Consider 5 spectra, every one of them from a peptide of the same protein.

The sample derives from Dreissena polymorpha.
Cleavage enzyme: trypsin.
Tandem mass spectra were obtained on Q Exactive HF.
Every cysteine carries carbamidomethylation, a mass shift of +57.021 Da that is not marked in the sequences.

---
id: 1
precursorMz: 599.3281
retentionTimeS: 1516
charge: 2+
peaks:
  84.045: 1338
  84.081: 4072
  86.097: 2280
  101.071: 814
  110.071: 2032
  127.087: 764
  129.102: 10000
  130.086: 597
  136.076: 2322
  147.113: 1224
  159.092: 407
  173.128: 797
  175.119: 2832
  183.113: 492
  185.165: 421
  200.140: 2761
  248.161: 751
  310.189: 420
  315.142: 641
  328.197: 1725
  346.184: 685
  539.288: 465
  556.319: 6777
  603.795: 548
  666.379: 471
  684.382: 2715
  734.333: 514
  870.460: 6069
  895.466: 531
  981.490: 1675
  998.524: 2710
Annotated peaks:
- 84.045: Q-NH3 immonium
- 84.081: K-NH3 immonium
- 86.097: L/I immonium
- 101.071: Q immonium
- 159.092: W immonium
- 175.119: y1
- 183.113: b2-NH3
- 200.140: b2
- 310.189: b3-H2O
- 328.197: b3
- 346.184: y3
- 539.288: y5-NH3
- 556.319: y5
- 684.382: y6
- 870.460: y7
- 981.490: y8-NH3
- 998.524: y8
Suggested sequence: AKQWQPINGR, secure, 99%

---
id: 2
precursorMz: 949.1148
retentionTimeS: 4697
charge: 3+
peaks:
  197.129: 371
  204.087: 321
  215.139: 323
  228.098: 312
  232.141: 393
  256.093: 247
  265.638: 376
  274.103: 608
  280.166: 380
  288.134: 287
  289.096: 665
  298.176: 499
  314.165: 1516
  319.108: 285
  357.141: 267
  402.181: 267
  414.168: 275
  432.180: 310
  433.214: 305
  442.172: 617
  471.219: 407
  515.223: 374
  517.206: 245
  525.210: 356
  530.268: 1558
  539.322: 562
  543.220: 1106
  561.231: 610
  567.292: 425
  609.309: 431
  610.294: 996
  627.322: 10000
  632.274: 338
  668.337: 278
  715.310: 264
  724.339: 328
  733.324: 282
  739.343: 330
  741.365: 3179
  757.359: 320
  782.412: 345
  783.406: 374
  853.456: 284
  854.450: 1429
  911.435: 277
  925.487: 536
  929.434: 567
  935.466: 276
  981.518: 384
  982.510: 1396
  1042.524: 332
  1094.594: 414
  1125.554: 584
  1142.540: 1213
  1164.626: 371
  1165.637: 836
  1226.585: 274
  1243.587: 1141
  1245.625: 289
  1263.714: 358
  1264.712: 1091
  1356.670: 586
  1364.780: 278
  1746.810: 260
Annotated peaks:
- 197.129: internal PV
- 215.139: internal TL
- 232.141: y2
- 256.093: b3-H2O
- 265.638: y5²⁺
- 274.103: b3
- 280.166: internal TPV-H2O
- 288.134: internal TW
- 289.096: internal QC
- 298.176: internal TPV
- 314.165: y6²⁺
- 319.108: internal TCG
- 402.181: internal LQC
- 433.214: y4
- 442.172: b4-H2O
- 530.268: y5
- 539.322: internal PVTLQ
- 543.220: b5-H2O
- 561.231: b5
- 609.309: y6-H2O
- 610.294: y6-NH3
- 627.322: y6
- 724.339: y7-NH3
- 739.343: b7-H2O
- 741.365: y7
- 757.359: b7
- 854.450: y8
- 925.487: y9
- 982.510: y10
- 1142.540: y11
- 1243.587: y12
- 1356.670: y13
Suggested sequence: DGTWTPVTLQCTELTCGALNPPSNGR, secure, 99%

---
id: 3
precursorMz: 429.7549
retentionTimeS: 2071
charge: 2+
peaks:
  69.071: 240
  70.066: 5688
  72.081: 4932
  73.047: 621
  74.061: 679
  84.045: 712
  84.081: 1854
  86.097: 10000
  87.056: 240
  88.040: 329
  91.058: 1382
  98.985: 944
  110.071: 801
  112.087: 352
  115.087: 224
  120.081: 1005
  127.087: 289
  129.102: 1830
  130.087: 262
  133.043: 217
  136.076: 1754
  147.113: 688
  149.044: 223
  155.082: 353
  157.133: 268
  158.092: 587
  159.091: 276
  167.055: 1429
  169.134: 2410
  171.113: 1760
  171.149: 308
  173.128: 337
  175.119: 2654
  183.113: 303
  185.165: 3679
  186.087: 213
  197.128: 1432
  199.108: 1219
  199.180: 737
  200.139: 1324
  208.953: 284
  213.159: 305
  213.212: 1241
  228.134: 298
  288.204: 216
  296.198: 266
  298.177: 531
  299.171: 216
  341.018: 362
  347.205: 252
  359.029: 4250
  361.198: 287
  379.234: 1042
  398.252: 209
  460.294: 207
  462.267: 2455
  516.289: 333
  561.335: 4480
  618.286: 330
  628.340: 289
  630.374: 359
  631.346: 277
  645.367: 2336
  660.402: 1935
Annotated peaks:
- 70.066: P immonium
- 72.081: V immonium
- 74.061: a1
- 86.097: L/I immonium
- 112.087: R-NH3 immonium
- 158.092: y1-NH3
- 169.134: internal PV-CO
- 171.113: a2
- 175.119: y1
- 197.128: internal PV
- 199.108: b2
- 288.204: y2
- 296.198: internal PVV
- 298.177: b3
- 379.234: y7²⁺
- 462.267: y4
- 561.335: y5
- 660.402: y6
Suggested sequence: TPVVSSLR, secure, 99%

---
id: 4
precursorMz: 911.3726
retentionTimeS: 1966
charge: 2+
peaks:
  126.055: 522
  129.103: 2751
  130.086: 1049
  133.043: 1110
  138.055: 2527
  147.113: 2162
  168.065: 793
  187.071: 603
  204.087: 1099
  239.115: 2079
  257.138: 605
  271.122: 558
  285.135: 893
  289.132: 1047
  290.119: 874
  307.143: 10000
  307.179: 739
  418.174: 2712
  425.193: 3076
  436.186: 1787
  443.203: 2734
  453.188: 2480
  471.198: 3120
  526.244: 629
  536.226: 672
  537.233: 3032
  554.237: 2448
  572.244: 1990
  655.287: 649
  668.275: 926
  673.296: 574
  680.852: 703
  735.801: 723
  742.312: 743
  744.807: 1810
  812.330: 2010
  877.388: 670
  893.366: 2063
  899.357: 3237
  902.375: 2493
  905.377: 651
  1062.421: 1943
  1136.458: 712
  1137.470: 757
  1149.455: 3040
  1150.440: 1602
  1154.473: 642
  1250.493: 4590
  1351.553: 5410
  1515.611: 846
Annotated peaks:
- 129.103: y1-H2O
- 130.086: y1-NH3
- 133.043: C(cam) immonium
- 147.113: y1
- 187.071: b2
- 239.115: internal HT
- 257.138: internal FH-CO
- 285.135: internal FH
- 289.132: y2-H2O
- 290.119: y2-NH3
- 307.143: y2
- 418.174: y3-H2O
- 436.186: y3
- 443.203: a4
- 453.188: b4-H2O
- 471.198: b4
- 537.233: y4
- 554.237: b5-H2O
- 572.244: b5
- 655.287: b6-H2O
- 668.275: y5
- 673.296: b6
- 735.801: y13-H2O²⁺
- 742.312: b7-H2O
- 744.807: y13²⁺
- 812.330: y7
- 899.357: y8
- 902.375: parent-H2O²⁺
- 905.377: b8-H2O
- 1062.421: y9
- 1136.458: b11-H2O
- 1137.470: b11-H2O isotope
- 1149.455: y10
- 1154.473: b11
- 1250.493: y11
- 1351.553: y12
- 1515.611: b14
Suggested sequence: EGFHTTSYSGSMTECK, secure, 99%

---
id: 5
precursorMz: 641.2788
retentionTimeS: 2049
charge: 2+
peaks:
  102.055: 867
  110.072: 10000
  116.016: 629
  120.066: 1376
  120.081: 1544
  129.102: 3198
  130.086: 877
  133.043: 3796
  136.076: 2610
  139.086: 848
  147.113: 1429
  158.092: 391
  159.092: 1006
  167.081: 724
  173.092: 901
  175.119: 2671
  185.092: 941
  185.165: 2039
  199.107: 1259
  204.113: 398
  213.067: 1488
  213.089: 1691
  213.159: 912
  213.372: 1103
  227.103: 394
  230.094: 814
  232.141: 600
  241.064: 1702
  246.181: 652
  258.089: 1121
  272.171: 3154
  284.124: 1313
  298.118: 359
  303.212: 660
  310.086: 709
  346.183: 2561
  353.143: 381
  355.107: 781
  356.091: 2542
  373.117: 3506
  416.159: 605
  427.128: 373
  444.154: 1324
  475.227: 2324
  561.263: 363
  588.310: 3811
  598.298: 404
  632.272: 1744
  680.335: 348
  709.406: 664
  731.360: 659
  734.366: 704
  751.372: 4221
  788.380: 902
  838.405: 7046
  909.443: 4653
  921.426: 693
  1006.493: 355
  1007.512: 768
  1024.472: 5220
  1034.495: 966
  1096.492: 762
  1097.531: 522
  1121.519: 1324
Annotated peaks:
- 102.055: E immonium
- 133.043: a1
- 136.076: Y immonium
- 158.092: y1-NH3
- 175.119: y1
- 185.092: internal PD-CO
- 213.089: internal PD
- 230.094: a2
- 232.141: y2
- 258.089: b2
- 284.124: internal PDA
- 346.183: y3
- 355.107: b3-H2O
- 373.117: b3
- 416.159: a4
- 444.154: b4
- 475.227: y4
- 561.263: y10²⁺
- 588.310: y5
- 632.272: parent-H2O²⁺
- 751.372: y6
- 838.405: y7
- 909.443: y8
- 1024.472: y9
- 1121.519: y10
Suggested sequence: CPDASYIENGR, secure, 99%

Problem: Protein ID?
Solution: Sushi, von Willebrand factor type A, EGF and pentraxin domain-containing protein 1 (DPMN_153624, A0A9D4J685).

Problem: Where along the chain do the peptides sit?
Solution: EGFHTTSYSGSMTECK (53-68), DGTWTPVTLQCTELTCGALNPPSNGR (69-94), CPDASYIENGR (143-153), AKQWQPINGR (340-349), TPVVSSLR (464-471).

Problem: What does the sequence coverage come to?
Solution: They cover 5% of the protein, 71 of its 1313 residues.